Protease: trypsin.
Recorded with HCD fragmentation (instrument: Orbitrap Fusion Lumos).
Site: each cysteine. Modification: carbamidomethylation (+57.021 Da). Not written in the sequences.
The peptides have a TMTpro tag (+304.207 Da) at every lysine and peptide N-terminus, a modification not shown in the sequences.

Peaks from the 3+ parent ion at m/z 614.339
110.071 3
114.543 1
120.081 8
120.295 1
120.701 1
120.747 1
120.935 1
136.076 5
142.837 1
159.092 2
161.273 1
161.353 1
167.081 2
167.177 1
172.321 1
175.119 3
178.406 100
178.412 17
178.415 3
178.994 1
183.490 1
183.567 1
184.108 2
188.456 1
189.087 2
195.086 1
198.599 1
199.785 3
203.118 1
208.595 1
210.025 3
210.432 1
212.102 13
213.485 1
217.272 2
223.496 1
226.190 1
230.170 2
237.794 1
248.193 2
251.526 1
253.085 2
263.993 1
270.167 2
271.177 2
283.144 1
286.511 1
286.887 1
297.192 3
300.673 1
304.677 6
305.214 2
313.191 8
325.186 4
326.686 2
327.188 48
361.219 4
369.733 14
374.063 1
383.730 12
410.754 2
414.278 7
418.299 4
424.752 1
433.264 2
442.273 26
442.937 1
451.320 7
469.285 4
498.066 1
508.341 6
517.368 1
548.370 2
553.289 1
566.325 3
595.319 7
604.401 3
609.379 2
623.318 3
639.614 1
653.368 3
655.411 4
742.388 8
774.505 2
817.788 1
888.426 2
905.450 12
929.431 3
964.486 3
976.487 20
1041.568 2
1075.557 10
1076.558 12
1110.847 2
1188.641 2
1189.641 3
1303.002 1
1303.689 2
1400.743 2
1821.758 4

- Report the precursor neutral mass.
  In daltons, 1839.995, from (m/z − 1.00728) × 3.

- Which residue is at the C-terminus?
  R, that is, arginine.

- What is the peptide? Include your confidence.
    HPNIVAYFGSYLR: 99%

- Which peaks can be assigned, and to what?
  Imm-H 110.071
Imm-F 120.081
Imm-Y 136.076
y1+ 175.119
b2++ 270.167
y2-NH3+ 271.177
cleaved tag 305.214
int PNI 325.186
b3++ 327.188
b4++ 383.730
a1+ 414.278
b5-NH3++ 424.752
b5++ 433.264
b1+ 442.273
y5+ 595.319
b3+ 653.368
y6+ 742.388
y7-NH3+ 888.426
y7+ 905.450
y8+ 976.487
y9+ 1075.557
y9+ M+1 1076.558
y10+ 1188.641
y10+ M+1 1189.641

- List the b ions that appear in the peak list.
  b1, b2, b3, b4 and b5.